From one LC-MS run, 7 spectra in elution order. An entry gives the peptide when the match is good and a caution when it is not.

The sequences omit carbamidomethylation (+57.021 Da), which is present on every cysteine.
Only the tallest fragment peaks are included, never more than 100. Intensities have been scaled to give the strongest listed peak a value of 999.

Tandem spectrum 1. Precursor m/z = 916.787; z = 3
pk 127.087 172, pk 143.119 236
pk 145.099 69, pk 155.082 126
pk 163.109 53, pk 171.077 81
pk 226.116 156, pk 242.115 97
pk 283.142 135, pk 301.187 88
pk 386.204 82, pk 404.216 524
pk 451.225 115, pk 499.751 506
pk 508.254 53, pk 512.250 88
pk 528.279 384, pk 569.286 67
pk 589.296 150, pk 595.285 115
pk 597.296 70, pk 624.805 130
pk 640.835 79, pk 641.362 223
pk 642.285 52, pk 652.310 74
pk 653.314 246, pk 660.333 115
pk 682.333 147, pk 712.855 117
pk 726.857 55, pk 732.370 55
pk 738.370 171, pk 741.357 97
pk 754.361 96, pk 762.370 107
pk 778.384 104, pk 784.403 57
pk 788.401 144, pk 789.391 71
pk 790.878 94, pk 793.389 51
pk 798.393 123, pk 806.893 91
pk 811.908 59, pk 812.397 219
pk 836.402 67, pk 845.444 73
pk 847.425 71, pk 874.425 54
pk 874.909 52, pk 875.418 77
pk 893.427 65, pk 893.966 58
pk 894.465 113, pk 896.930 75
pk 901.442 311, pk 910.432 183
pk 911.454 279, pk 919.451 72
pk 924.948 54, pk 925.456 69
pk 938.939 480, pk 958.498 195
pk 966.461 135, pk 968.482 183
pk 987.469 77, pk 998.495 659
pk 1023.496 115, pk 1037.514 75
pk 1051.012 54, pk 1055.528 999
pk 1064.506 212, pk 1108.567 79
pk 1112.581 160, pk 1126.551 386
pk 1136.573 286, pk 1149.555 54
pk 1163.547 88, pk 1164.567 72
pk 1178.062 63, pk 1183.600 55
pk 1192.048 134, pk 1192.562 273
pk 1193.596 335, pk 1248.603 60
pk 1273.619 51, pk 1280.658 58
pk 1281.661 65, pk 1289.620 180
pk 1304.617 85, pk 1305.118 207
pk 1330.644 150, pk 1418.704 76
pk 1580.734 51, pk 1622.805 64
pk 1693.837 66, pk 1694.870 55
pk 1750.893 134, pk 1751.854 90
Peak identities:
998.495: y11
499.751: y11²⁺
1055.528: y12 +G
1126.551: y13 +A
1273.619: y14 +F
1330.644: y15 +G
778.384: y17²⁺ +PQ
806.893: y18²⁺ +G
919.451: y21²⁺ +GPA
1289.620: y28²⁺
812.397: b8
911.454: b9 +V
968.482: b10 +G
1136.573: b12 +PA
1193.596: b13 +G
597.296: b13²⁺
1418.704: b15 +PQ
738.370: b16²⁺ +G
1622.805: b17 +F
811.908: b17²⁺
1693.837: b18 +A
847.425: b18²⁺
143.119: a2
784.403: a8
242.115: int. AGP(+15.99)
283.142: int. GPQ
508.254: int. PAGPQG
642.285: int. P(+15.99)GERGE
Candidate: GIP(+15.99)GERGEVGPAGPQGFAGP(+15.99)P(+15.99)GAAGQP(+15.99)GAK
Confidence in the match: 35%
Close rivals: -
Precursor neutral mass: 2747.339 Da

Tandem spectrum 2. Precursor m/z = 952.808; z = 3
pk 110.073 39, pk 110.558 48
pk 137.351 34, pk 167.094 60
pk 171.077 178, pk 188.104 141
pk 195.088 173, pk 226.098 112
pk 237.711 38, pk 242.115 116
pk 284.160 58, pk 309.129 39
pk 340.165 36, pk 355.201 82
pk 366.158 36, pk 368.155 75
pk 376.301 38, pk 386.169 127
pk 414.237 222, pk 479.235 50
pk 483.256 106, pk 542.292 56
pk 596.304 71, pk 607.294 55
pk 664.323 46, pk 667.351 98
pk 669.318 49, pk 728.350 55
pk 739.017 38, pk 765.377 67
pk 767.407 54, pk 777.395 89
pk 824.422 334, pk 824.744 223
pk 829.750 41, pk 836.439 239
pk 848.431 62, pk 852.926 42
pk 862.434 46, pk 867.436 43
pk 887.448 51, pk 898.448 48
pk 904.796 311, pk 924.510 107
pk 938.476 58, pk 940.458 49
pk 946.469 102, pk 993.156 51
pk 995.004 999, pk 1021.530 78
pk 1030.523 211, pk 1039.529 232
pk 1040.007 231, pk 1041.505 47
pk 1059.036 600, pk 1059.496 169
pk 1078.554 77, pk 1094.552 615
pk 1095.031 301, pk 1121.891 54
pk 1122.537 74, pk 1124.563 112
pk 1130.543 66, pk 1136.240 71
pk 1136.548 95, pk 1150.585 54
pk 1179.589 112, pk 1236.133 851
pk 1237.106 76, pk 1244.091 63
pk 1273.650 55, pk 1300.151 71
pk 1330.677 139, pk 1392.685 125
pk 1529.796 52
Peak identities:
414.237: y4
542.292: y6 +GA
767.407: y9 +GPA
836.439: y19²⁺
938.476: y21²⁺ +GF
995.004: y22²⁺ +P(+15.99)
1030.523: y23²⁺ +A
1059.036: y24²⁺ +G
1094.552: y25²⁺ +A
1179.589: y27²⁺ +GI
1236.133: y28²⁺ +P(+15.99)
1300.151: y30²⁺ +GA
904.796: y31³⁺ +P(+15.99)
386.169: b5
669.318: b8 +P(+15.99)GI
1122.537: b26²⁺
284.160: y3-NH3
596.304: y7-NH3
368.155: b5-H2O
171.077: int. P(+15.99)G
242.115: int. P(+15.99)GA
340.165: int. GPQG
355.201: int. AP(+15.99)GI
483.256: int. P(+15.99)GIAGA
Candidate: GSP(+15.99)GAP(+15.99)GIAGAP(+15.99)GFP(+15.99)GARGPAGPQGPAGAP(+15.99)GPK
Confidence in the match: 35%
Close rivals: -
Precursor neutral mass: 2855.402 Da

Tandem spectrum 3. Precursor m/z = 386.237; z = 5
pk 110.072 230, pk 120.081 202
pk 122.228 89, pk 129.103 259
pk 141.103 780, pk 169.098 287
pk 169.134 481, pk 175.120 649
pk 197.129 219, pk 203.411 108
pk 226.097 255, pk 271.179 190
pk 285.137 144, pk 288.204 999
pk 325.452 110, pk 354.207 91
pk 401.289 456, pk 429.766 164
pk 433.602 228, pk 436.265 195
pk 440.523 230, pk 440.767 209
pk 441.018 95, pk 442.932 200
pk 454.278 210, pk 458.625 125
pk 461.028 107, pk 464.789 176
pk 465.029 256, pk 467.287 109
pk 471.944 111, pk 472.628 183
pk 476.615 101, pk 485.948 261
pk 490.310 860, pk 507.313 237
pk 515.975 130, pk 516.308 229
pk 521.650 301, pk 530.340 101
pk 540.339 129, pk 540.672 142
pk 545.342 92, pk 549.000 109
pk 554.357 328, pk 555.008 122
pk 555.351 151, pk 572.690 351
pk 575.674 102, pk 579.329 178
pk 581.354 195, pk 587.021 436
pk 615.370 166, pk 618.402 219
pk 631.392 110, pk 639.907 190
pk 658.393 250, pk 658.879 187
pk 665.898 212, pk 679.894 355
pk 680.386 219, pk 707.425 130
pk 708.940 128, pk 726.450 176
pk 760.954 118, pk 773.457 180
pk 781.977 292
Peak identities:
175.120: y1 +R
288.204: y2 +L
401.289: y3 +I
726.450: y6 +PVE
490.310: y8²⁺ +PR
554.357: y9²⁺ +K
639.907: y10²⁺ +K(+43.01)
472.628: y11³⁺ +H
781.977: y12²⁺ +F
521.650: y12³⁺
587.021: y14³⁺ +PV
169.098: b2 +AP
271.179: y2-NH3
631.392: y10-NH3²⁺
773.457: y12-NH3²⁺
141.103: a2
169.134: int. PV-CO
197.129: int. PV
285.137: int. FH
579.329: int. PRPVE
110.072: imm H
120.081: imm F
Candidate: APPVFHK(+43.01)KPRPVEILR
Confidence in the match: 75%
Close rivals: APPVFHKK(+43.01)PRPVEILR - 5%
Precursor neutral mass: 1926.149 Da

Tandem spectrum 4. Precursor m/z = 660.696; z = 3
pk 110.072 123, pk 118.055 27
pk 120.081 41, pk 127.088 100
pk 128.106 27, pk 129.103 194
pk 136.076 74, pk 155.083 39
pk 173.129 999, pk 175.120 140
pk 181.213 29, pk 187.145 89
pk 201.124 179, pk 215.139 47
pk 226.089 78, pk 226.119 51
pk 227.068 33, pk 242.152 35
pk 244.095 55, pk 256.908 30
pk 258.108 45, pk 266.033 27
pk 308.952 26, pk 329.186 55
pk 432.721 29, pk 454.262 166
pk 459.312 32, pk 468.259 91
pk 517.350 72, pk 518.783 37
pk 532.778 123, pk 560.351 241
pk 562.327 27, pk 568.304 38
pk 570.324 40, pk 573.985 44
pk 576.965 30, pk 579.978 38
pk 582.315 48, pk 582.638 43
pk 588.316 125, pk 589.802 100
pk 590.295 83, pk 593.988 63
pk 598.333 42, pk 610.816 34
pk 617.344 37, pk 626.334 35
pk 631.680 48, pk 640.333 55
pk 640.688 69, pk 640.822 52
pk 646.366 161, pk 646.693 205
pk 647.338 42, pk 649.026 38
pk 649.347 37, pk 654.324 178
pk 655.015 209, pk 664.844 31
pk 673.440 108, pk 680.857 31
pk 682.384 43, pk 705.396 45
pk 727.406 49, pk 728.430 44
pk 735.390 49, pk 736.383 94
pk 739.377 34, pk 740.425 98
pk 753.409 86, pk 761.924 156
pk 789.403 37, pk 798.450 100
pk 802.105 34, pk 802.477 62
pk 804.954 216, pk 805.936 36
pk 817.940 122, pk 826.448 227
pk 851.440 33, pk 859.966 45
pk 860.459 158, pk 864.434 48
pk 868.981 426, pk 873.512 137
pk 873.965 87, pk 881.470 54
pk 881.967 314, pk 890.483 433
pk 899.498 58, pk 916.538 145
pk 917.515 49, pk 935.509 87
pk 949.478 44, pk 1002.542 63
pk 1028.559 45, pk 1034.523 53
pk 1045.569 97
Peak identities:
175.120: y1 +R
459.312: y3 +K(+43.01)L
560.351: y4 +T
673.440: y5 +I
802.477: y6 +E
916.538: y7 +N
1045.569: y8 +E
705.396: y11²⁺ +RAH
761.924: y12²⁺ +L
826.448: y13²⁺ +E
890.483: y14²⁺ +Q
593.988: y14³⁺
631.680: y15³⁺ +L
201.124: b2 +SL
329.186: b3 +Q
727.406: b6 +ELR
798.450: b7 +A
935.509: b8 +H
468.259: b8²⁺
532.778: b9²⁺ +E
589.802: b10²⁺ +N
654.324: b11²⁺ +E
899.498: y7-NH3
753.409: y12-NH3²⁺
817.940: y13-NH3²⁺
881.470: y14-H2O²⁺
881.967: y14-NH3²⁺
173.129: a2
655.015: precursor-NH3³⁺
187.145: int. IT-CO
215.139: int. IT
242.152: int. LQ
244.095: int. EN
258.108: int. QE
110.072: imm H
Candidate: SLQELRAHENEITK(+43.01)LR
Confidence in the match: 90%
Close rivals: -
Intensity explained: 54%; Bonds covered: 14 of 15; Taxon: Pogona vitticeps; Precursor neutral mass: 1979.066 Da; Residues the ladder does not order: K14-L15

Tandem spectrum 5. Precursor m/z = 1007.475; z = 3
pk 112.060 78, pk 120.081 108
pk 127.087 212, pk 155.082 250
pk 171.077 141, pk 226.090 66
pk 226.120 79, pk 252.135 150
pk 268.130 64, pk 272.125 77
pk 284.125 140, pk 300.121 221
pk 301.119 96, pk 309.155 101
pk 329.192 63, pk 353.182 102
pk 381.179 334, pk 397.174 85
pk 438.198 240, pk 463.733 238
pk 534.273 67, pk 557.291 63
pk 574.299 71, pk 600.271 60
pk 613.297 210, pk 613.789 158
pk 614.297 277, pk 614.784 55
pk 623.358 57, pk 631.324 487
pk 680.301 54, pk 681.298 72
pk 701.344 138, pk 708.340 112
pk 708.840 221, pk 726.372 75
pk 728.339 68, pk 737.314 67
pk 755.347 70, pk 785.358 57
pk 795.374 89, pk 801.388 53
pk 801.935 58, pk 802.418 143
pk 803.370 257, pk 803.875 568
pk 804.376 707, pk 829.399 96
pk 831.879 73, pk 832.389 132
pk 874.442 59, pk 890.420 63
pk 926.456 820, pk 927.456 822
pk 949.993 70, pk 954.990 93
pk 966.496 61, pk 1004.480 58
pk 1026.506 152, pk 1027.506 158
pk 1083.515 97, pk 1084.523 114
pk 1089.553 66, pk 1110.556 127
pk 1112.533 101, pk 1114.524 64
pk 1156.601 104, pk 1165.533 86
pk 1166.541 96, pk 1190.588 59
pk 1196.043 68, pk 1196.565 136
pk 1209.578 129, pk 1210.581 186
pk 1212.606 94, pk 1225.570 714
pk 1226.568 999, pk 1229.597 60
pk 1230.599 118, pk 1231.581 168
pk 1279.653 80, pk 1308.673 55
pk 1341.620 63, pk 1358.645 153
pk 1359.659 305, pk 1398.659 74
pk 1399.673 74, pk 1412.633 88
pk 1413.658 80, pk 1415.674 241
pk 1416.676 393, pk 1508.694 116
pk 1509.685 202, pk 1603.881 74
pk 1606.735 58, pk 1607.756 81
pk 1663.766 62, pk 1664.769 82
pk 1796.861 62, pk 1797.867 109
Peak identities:
329.192: y3 +GPR
557.291: y5 +PM
614.297: y6 +G
701.344: y7 +S
829.399: y9 +GA
926.456: y10 +P
463.733: y10²⁺
1112.533: y12 +GE
1225.570: y13 +P(+15.99)
1508.694: y16 +PGE
803.370: y17²⁺ +P
831.879: y18²⁺ +G
155.082: b2 +GP
252.135: b3 +P
309.155: b4 +G
631.324: b8
801.388: b10 +P(+15.99)G
1026.506: b12 +PQ
1083.515: b13 +G
1230.599: b14 +F
1358.645: b15 +Q
1415.674: b16 +G
755.347: y8-NH3
613.297: b8-H2O
1341.620: b15-NH3
1398.659: b16-NH3
127.087: a2
226.120: int. PGA
268.130: int. P(+15.99)GP
284.125: int. PGE
300.121: int. GEP(+15.99)
381.179: int. PPGE
397.174: int. PGEP(+15.99)
120.081: imm F
927.456: y10 iso1
1027.506: b12 iso1
1084.523: b13 iso1
1226.568: y13 iso1
1399.673: b16-NH3 iso1
1416.676: b16 iso1
1509.685: y16 iso1
Candidate: GPPGPPGAP(+15.99)GPQGFQGPPGEP(+15.99)GEPGASGPMGPR
Confidence in the match: 70%
Close rivals: -
Precursor neutral mass: 3019.403 Da

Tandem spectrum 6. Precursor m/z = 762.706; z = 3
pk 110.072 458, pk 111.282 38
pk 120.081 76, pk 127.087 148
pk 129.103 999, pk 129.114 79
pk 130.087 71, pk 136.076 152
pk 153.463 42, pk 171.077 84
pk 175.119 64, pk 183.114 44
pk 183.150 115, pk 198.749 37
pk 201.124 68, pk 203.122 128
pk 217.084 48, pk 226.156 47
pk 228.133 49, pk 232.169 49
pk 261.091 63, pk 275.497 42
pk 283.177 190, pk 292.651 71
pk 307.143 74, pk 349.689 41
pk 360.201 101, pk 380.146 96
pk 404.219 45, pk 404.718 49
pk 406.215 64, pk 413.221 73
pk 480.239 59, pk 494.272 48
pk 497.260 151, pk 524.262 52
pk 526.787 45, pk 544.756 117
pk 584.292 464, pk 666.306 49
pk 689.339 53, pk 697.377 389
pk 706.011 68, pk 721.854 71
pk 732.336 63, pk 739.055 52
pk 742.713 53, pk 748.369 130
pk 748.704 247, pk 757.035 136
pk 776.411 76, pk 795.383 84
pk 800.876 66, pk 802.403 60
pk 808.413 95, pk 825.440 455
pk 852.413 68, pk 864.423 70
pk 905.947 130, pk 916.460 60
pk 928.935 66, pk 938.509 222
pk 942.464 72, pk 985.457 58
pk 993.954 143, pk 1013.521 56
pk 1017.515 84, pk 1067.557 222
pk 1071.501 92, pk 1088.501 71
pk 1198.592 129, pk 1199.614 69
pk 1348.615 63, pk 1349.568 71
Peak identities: no ion series assigned
Candidate: not identified
Precursor neutral mass: 2285.096 Da

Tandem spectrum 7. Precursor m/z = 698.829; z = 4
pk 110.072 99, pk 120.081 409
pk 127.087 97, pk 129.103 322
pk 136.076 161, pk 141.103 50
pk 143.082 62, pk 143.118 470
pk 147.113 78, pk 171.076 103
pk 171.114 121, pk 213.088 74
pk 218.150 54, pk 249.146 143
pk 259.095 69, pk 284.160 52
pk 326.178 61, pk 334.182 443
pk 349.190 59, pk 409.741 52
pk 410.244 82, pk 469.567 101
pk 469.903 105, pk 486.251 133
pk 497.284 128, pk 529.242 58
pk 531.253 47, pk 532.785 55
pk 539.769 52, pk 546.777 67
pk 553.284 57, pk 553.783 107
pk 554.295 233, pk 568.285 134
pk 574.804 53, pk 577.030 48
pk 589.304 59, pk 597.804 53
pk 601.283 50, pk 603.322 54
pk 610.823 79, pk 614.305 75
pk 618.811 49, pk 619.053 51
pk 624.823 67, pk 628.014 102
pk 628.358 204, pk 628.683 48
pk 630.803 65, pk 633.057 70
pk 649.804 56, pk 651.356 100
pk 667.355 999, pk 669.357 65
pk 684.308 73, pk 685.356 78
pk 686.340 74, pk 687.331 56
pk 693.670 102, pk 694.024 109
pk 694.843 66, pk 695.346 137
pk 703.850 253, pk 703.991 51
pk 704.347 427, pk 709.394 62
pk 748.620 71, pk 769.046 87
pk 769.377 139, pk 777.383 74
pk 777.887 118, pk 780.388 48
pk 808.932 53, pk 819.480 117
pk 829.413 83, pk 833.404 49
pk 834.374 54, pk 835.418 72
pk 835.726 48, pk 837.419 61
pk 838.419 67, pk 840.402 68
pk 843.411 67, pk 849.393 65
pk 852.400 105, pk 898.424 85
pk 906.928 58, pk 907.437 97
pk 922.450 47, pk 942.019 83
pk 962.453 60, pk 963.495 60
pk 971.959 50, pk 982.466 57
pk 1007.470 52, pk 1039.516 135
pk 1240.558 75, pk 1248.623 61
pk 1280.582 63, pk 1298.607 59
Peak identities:
147.113: y1 +K
218.150: y2 +A
349.190: y3 +M
486.251: y4 +H
601.283: y5 +N(+0.98)
597.804: y10²⁺
703.850: y12²⁺ +PD
469.567: y12³⁺
777.383: y13²⁺ +F
834.374: y21³⁺
684.308: b5
852.400: b7 +PA
906.928: b15²⁺
129.103: y1-H2O
589.304: y10-NH3²⁺
694.843: y12-H2O²⁺
695.346: y12-NH3²⁺
833.404: y14-NH3²⁺
962.453: b16-NH3²⁺
110.072: imm H
120.081: imm F
136.076: imm Y
469.903: y12³⁺ iso1
704.347: y12²⁺ iso1
777.887: y13²⁺ iso1
907.437: b15²⁺ iso1
Candidate: YKMNFPAEEEFPDLTKHNN(+0.98)HMAK
Confidence in the match: 80%
Close rivals: YKMNFPAEEEFPDLTKHN(+0.98)NHMAK - 20%
Taxon: Pogona vitticeps; Precursor neutral mass: 2791.287 Da

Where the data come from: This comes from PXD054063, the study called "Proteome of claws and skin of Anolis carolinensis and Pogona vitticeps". The study's record names Anolis carolinensis and Pogona vitticeps. Sample conditions: material: back skin. Protease used: trypsin. Mass spectrometer Orbitrap Exploris 480, fragmentation HCD.